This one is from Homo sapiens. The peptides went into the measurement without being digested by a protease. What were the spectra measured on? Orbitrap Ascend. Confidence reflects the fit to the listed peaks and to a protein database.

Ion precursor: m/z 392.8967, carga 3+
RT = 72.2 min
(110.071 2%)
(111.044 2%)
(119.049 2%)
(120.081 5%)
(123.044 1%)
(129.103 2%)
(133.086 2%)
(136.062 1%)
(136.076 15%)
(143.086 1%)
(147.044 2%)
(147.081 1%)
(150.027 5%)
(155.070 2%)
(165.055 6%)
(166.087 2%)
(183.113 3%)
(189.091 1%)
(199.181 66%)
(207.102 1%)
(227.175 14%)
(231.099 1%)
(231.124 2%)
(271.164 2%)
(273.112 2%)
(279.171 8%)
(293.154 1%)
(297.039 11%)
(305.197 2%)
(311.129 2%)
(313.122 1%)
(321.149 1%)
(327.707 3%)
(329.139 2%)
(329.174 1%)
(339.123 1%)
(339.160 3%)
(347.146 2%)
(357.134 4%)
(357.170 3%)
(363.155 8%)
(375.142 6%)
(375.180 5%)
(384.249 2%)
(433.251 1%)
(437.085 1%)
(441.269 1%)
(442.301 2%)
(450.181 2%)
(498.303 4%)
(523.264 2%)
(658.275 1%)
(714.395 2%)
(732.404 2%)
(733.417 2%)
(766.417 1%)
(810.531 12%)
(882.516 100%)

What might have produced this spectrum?
VERRILDLY (prob. 0.95)

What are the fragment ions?
882.52 = b7; 136.08 = Y immonium; 498.30 = b8 2+; 327.71 = b5 2+; 271.16 = b4 2+; 384.25 = b6 2+; 433.25 = b7-NH3 2+

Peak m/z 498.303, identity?
At m/z 498.303: b8 2+, corresponding to the first 8 residues (VERRILDL), charge 2+.